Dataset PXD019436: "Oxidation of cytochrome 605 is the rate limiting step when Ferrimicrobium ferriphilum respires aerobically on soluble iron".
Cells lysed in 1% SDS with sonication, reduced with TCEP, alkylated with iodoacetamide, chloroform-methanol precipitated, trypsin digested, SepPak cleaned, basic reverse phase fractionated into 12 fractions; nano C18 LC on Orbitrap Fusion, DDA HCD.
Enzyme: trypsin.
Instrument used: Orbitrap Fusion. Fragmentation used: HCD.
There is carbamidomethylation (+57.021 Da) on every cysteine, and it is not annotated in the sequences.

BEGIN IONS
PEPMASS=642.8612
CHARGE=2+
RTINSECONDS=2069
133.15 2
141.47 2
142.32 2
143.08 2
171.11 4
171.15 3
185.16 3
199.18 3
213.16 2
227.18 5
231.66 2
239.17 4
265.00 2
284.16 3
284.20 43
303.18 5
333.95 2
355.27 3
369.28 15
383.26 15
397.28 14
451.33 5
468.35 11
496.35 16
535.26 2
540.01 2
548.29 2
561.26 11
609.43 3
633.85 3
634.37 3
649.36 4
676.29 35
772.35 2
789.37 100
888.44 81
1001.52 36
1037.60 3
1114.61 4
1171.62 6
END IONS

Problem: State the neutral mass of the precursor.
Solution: Result 1283.708 Da; calc: (m/z − 1.00728) × 2.

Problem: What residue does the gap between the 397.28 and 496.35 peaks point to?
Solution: The residue matching the gap of 99.07 is valine (V), residue mass 99.07.

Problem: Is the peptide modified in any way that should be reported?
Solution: No, none to report.

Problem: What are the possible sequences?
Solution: LGLLVIDEEQR (99%)

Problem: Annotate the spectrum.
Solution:
b2 171.11
LV-CO internal 185.16
LL-CO internal 199.18
LV internal 213.16
LL internal 227.18
b3 284.20
y2 303.18
a4 369.28
GLLV internal 383.26
b4 397.28
a5 468.35
b5 496.35
y4 561.26
b6 609.43
p-H2O^2+ 633.85
y5 676.29
y6-NH3 772.35
y6 789.37
y7 888.44
y8 1001.52
y9 1114.61
y10 1171.62

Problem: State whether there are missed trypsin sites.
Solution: The peptide contains none.

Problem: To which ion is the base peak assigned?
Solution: The annotation at m/z 789.37 is y6, which stands for the last 6 residues (IDEEQR), charge 1+.

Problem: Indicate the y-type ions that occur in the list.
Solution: y2, y4, y5, y6, y7, y8, y9 and y10.